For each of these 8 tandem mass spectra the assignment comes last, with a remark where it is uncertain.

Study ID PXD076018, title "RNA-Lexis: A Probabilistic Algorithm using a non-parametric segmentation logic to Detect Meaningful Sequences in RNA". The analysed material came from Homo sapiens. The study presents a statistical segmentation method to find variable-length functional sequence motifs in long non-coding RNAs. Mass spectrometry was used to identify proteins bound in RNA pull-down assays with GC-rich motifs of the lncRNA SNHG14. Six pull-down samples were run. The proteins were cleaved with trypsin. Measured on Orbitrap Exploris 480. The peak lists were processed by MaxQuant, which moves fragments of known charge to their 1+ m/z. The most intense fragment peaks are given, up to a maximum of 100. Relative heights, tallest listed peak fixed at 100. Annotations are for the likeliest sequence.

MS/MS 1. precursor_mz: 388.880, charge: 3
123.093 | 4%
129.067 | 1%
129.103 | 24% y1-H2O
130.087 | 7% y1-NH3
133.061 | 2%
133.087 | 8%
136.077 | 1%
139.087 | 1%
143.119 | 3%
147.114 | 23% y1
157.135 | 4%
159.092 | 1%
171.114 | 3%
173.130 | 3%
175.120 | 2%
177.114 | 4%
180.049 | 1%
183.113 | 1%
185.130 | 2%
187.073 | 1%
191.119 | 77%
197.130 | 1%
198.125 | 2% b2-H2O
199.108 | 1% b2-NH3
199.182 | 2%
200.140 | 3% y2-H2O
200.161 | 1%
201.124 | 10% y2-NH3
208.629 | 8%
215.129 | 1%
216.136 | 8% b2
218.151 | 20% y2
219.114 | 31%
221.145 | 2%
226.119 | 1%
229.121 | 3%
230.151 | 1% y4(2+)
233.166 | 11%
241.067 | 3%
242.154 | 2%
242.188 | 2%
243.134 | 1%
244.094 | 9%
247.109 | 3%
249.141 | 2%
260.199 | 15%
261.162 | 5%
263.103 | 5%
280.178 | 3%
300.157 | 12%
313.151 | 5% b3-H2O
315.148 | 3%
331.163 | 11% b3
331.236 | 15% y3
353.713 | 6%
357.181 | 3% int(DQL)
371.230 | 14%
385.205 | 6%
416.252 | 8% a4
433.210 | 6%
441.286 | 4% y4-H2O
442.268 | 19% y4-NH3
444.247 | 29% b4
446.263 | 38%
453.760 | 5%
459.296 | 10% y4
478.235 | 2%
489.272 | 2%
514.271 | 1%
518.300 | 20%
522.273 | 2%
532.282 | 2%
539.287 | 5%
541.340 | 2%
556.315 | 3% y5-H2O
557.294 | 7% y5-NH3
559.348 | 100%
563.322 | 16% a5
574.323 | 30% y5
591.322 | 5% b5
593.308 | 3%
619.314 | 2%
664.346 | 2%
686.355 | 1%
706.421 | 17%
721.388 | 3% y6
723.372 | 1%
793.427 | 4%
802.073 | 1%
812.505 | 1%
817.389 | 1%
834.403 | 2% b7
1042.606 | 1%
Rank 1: SKDIFDQLAK (prob. 0.99)
Calculated mass: 1163.6186 Da
Matched intensity: 35%
Source protein: DNA replication licensing factor MCM3 (MCM3, P25205)
Residues the ladder does not order: S1-K2

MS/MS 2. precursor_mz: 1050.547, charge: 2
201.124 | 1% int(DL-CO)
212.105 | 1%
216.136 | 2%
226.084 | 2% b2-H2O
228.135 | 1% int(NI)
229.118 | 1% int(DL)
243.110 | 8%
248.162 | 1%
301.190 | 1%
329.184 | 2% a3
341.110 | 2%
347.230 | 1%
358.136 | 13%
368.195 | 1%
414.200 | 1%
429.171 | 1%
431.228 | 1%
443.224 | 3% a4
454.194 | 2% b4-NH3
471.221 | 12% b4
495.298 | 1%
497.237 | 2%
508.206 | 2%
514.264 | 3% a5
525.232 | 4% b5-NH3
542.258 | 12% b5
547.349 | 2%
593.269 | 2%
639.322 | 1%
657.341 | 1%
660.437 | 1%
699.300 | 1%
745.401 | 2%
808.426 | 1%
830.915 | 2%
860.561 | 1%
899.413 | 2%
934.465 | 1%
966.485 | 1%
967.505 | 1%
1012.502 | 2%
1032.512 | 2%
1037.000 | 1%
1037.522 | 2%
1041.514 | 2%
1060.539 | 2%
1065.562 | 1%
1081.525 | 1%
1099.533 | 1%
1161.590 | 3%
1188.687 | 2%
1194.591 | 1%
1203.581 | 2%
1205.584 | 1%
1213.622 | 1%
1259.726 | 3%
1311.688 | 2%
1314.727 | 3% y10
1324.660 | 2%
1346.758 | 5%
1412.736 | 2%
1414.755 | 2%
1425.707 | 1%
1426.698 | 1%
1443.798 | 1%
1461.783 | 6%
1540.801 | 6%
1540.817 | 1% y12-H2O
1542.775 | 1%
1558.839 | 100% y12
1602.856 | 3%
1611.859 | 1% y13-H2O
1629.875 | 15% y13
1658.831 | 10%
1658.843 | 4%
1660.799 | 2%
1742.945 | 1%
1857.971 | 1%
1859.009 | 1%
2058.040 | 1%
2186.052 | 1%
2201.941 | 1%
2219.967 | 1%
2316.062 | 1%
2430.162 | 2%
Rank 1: ENINAFPQEIRQDLEKR (prob. 0.30); alternatively ENINAPFQEIRQDLEKR (prob. 0.05)
Two adjacent residues could be the other way round.

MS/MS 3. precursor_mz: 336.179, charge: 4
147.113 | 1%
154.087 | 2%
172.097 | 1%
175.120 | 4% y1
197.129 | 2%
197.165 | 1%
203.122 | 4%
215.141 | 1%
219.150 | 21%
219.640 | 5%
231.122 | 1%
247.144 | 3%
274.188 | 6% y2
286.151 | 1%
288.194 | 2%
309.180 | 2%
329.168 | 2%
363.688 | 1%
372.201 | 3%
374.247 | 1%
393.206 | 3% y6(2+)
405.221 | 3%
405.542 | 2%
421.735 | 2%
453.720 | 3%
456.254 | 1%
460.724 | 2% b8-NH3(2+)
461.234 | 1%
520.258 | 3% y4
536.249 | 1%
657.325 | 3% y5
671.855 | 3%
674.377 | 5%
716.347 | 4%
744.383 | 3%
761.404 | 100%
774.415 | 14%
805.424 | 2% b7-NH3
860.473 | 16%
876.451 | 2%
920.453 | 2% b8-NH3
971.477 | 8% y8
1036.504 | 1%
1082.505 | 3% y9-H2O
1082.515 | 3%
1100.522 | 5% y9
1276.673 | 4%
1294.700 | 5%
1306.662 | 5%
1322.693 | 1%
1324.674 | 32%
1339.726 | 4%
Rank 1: KIEGEKHDMVR (prob. 0.90)
Calculated mass: 1340.6871 Da
Matched intensity: 13%
Source protein: Beta-catenin-like protein 1 (CTNNBL1, Q8WYA6)
Residues the ladder does not order: K1-I2, G4-E5, D8-M9

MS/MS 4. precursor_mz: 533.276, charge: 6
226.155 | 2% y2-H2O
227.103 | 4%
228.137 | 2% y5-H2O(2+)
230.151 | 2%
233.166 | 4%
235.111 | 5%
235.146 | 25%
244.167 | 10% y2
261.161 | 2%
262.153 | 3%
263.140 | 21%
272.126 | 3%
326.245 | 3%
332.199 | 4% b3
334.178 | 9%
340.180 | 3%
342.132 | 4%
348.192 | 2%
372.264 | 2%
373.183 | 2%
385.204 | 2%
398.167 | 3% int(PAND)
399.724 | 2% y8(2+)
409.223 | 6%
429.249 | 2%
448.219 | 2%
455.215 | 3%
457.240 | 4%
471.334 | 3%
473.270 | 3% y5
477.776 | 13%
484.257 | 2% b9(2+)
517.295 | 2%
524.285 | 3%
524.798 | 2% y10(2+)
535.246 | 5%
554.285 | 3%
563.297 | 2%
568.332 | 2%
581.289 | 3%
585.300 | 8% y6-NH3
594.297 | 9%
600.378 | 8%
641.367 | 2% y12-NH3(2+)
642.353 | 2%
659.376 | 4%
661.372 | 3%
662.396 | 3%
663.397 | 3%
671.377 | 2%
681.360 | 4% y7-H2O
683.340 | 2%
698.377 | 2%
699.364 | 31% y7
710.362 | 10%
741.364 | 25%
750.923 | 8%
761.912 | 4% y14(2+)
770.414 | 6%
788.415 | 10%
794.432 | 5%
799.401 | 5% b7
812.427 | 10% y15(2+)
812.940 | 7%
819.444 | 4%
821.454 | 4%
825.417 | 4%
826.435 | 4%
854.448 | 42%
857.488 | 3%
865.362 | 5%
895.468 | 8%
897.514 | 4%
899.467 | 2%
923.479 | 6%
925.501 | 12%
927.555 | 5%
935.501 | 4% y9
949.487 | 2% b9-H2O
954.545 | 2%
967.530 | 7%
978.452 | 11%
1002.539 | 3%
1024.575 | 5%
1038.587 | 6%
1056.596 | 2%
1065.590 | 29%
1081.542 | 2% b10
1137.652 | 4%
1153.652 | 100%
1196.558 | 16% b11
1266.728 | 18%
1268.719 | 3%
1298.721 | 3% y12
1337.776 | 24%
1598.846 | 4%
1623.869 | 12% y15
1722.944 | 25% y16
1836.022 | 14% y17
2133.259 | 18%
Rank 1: AFLMQHAPANDYLVTSHIHLHVPEGATPK (prob. 0.99)
Calculated mass: 3193.6131 Da
Matched intensity: 22%
Source protein: Lon protease homolog, mitochondrial (LONP1, P36776)
Residues the ladder does not order: A1-L3, M4-A7, P8-A9, S16-H17, I18-H19, P23-E24, G25-T27, P28-K29

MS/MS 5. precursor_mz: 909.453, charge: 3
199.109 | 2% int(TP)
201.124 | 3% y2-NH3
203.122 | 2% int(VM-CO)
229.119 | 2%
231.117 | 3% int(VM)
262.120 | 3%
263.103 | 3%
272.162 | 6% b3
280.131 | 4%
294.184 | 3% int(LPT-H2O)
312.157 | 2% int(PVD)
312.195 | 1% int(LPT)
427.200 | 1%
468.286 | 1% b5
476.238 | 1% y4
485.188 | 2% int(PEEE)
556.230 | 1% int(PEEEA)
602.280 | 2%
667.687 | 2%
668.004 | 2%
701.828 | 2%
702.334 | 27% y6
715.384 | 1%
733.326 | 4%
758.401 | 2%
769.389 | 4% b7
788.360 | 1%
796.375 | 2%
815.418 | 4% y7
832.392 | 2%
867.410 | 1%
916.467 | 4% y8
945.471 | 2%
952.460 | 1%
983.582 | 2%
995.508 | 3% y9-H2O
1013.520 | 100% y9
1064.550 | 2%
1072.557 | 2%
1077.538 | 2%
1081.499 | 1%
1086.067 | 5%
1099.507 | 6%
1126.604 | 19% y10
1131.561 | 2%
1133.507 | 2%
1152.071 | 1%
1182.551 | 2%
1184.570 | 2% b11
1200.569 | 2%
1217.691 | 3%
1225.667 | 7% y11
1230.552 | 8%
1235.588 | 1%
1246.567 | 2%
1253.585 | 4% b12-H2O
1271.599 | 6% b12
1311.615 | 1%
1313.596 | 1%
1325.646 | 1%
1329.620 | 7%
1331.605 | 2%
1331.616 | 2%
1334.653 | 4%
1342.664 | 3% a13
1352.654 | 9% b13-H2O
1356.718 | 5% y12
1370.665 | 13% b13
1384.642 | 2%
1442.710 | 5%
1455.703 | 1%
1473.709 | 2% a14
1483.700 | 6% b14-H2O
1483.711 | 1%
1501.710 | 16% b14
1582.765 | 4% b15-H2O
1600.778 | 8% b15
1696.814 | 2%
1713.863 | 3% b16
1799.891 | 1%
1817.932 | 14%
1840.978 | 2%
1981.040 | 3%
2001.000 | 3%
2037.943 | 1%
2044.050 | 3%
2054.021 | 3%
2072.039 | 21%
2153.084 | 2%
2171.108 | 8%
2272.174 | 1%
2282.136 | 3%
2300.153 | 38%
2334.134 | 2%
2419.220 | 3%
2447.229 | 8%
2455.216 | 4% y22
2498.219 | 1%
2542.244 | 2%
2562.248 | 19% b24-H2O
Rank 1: VATPVDWKDGDSVMVLPTIPEEEAK (prob. 0.90)
Calculated mass: 2725.3520 Da
Matched intensity: 57%
Source protein: Peroxiredoxin-6 (PRDX6, P30041)
Residues the ladder does not order: V1-T3, P4-V5, D6-W7, K8-D11, P20-E21, E22-K25

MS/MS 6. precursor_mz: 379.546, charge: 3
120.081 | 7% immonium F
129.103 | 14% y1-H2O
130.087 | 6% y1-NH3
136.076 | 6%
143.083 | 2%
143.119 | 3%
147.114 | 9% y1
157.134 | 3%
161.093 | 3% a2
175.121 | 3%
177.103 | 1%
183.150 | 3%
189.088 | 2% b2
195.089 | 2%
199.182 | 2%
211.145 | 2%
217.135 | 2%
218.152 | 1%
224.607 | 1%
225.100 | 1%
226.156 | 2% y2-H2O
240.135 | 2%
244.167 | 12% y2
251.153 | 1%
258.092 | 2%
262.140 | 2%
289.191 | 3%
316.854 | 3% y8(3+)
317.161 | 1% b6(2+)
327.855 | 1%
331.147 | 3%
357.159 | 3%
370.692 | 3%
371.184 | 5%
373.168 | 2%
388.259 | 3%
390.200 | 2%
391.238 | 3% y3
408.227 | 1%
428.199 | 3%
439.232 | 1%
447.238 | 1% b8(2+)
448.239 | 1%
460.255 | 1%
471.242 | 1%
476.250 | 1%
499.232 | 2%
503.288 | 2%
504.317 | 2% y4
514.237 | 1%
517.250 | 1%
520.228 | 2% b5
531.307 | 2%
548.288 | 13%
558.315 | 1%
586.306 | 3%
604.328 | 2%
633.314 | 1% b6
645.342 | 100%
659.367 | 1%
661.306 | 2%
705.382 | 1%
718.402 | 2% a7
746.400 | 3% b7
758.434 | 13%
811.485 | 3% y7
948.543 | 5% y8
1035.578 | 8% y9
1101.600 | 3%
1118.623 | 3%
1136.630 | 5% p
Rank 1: TSHGHLIFPK (prob. 0.99)
Calculated mass: 1135.6138 Da
Matched intensity: 30%
Source protein: Integrin alpha-2 (ITGA2, P17301)
Residues the ladder does not order: G4-H5

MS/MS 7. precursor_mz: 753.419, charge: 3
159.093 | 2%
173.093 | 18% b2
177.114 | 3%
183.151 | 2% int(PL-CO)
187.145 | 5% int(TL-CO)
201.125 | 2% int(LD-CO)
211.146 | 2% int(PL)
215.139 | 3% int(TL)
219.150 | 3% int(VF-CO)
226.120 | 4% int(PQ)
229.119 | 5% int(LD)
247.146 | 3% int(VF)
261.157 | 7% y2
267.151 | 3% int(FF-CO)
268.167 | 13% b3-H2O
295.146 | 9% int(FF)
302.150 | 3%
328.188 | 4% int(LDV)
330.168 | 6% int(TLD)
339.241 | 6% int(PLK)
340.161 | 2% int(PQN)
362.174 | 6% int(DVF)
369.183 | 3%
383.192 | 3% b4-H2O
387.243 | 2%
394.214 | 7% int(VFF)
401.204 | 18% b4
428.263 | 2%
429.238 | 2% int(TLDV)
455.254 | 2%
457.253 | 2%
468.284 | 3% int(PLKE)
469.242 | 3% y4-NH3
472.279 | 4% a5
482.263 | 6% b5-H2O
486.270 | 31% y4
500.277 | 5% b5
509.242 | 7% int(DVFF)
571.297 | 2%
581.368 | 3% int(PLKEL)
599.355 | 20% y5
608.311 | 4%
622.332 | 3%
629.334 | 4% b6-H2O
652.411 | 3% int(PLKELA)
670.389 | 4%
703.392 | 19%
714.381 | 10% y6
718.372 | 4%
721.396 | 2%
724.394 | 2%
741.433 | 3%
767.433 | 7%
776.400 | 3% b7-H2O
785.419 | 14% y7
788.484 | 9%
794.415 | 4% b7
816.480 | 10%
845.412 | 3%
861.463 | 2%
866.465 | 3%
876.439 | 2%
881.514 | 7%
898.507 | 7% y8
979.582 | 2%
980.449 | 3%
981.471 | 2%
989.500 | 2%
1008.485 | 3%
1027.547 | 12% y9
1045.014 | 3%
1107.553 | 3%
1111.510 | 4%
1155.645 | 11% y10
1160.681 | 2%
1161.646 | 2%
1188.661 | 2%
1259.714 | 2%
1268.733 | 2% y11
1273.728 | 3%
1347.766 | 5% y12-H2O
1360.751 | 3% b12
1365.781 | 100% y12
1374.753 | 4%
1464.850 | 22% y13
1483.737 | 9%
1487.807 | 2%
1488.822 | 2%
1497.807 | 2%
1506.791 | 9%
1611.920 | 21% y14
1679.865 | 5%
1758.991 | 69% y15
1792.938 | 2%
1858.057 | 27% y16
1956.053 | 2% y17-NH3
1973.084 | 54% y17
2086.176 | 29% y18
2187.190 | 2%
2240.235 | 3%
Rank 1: ATLDVFFVPLKELADLPQNK (prob. 0.99)
Calculated mass: 2257.2358 Da
Matched intensity: 77%
Source protein: CDKN2A-interacting protein (CDKN2AIP, Q9NXV6)
Residues the ladder does not order: A1-T2, P17-Q18, N19-K20

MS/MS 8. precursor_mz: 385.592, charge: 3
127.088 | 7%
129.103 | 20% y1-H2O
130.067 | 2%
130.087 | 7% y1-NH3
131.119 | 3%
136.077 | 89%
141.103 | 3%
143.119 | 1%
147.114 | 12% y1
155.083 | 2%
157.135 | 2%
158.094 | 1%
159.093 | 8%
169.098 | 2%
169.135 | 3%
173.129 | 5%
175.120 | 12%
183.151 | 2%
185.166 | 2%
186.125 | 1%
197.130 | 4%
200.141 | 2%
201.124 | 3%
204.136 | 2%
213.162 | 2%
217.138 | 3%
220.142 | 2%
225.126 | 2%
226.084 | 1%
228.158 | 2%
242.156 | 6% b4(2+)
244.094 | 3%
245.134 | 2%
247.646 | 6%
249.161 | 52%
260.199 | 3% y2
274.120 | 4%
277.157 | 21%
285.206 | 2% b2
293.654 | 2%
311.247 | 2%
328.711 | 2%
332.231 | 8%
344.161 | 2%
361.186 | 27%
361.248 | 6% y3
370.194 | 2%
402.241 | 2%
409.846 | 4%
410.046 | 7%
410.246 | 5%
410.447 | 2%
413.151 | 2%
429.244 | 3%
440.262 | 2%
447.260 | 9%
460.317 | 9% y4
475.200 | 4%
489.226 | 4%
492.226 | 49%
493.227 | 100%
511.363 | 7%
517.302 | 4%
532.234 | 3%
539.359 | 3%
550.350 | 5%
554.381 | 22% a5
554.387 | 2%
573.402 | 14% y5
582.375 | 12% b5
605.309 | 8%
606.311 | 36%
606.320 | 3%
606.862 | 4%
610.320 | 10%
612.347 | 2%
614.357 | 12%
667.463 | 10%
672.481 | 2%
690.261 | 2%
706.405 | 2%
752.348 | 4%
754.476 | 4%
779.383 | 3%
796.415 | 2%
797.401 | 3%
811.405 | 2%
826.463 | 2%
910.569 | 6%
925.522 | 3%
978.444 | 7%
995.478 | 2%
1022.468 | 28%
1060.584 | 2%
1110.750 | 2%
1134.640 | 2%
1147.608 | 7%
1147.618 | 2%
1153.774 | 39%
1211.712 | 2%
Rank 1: RKTPVIVTLK (prob. 0.90)
Calculated mass: 1153.7547 Da
Matched intensity: 13%
Source protein: Hypoxia up-regulated protein 1 (HYOU1, Q9Y4L1)
Residues the ladder does not order: R1-K2, T3-P4